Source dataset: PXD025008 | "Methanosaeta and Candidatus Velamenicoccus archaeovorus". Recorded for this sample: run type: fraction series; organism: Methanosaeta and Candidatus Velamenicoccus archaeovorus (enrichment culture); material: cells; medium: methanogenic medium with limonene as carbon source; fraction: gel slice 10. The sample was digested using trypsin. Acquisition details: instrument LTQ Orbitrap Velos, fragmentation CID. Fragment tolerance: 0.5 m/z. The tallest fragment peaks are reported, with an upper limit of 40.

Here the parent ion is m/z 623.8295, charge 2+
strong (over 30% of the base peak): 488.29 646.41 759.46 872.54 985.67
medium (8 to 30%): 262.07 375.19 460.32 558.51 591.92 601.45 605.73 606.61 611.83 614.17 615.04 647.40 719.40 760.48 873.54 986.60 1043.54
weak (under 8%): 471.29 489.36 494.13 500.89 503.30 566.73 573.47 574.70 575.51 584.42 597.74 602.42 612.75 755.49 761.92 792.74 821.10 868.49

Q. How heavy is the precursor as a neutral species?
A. A neutral mass of 1245.644 Da follows from (m/z − 1.00728) × 2.

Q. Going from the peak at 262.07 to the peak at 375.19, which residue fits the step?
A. The peaks are 113.12 apart, matching leucine or isoleucine (L/I) with residue mass 113.08.

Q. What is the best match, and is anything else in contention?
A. NM(+15.99)LILPDMVGK [0.99]

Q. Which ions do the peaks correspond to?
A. y6 (646.41); y7 (759.46); y8 (872.54); y9 (985.67); b2 (262.07); b3 (375.19); b4 (488.29); b5 (601.45); b9 (1043.54); b4-17 (471.29); b5-17 (584.42); a4 (460.32); a5 (573.47); b4 13C (489.36); b5 13C (602.42); y6 13C (647.40); y7 13C (760.48); y8 13C (873.54); y9 13C (986.60)

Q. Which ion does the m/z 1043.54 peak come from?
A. m/z 1043.54 is labelled b9, which refers to the first 9 residues (NMLILPDMV), charge 1+.

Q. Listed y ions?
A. y6, y7, y8 and y9.

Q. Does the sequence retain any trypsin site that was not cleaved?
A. The peptide contains none.